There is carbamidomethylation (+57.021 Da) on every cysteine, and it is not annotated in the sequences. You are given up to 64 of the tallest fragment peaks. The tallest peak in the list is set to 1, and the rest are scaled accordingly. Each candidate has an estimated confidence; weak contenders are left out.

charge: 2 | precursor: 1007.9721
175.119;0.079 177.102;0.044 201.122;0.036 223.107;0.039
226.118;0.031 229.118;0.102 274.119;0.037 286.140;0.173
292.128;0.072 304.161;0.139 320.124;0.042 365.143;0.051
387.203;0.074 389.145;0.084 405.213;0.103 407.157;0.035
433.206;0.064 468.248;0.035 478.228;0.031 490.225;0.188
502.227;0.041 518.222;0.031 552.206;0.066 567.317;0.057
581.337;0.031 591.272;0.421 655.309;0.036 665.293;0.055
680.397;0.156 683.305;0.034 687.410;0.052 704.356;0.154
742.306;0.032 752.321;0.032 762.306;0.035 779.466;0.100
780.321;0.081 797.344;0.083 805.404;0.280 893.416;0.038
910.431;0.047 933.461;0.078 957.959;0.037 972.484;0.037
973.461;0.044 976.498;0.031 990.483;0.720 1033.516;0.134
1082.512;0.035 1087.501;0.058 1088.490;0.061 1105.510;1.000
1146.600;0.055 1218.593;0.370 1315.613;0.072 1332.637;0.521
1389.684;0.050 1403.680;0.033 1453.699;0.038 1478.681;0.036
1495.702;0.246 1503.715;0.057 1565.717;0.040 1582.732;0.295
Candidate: LDGFSYNIDGQTITGEER 0.99
Elemental formula: C86H131N23O33; Error: +0.8 ppm; Matched intensity: 80%; Bonds covered: 16 of 17; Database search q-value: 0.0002; Source protein: Putative TonB dependent receptor (PBR_1295, D8DTP4); Species: Segatella baroniae; Order taken from the database: L1-D2
Fragment matches:
y1 175.119
a2 201.122
b2 229.118
internal-GFS-18 274.119
b3 286.140
internal-GFS 292.128
y2 304.161
internal-DGF 320.124
internal-SYN 365.143
a4 405.213
internal-DGFS 407.157
b4 433.206
internal-SYNI 478.228
y4 490.225
b5-18 502.227
y5 591.272
a6 655.309
b6-18 665.293
b6 683.305
y6 704.356
b7-17 780.321
b7 797.344
y7 805.404
b8 910.431
y8 933.461
y9-17 973.461
y9 990.483
y10-18 1087.501
y10-17 1088.490
y10 1105.510
y11 1218.593
y12-17 1315.613
y12 1332.637
y13-17 1478.681
y13 1495.702
b15-17 1565.717
b15 1582.732

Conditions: Material from Segatella baroniae B14 was analysed. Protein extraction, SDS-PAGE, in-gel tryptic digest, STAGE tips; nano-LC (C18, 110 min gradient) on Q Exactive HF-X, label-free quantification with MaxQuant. Sample conditions: strain: B14; material: cells; medium: M2-B. enzyme=trypsin. Fragmentation was carried out by HCD.